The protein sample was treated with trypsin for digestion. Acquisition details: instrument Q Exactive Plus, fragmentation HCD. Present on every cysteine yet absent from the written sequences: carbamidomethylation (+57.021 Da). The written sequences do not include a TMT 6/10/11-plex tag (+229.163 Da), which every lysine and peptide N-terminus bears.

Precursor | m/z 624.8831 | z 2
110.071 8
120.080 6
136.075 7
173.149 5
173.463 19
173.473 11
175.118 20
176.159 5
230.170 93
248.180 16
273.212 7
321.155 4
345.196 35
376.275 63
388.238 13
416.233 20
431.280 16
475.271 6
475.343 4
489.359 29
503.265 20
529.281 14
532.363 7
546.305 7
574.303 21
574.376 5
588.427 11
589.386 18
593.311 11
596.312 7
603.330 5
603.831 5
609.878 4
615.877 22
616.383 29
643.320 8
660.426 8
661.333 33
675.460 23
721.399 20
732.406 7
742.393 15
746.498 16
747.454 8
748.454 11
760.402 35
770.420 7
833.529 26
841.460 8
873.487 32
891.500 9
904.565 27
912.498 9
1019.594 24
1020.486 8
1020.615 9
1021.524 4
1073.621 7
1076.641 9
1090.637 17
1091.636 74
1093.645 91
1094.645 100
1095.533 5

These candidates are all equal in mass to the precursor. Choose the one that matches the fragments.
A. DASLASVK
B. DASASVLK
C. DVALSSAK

Pick B, DASASVLK.

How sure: 99%
Ions assigned: y1 at 376.28, y2 at 489.36, y3 at 588.43, y4 at 675.46, y5 at 746.50, y6 at 833.53, y7 at 904.57, b1 at 345.20, b2 at 416.23, b3 at 503.27, b4 at 574.30, b5 at 661.33, b6 at 760.40, b7 at 873.49, b5-H2O at 643.32, b6-H2O at 742.39, a2 at 388.24, a3 at 475.27, a4 at 546.31, a6 at 732.41, precursor-H2O^2 at 615.88, cleaved tag at 230.17, precursor-H2O^2 13C at 616.38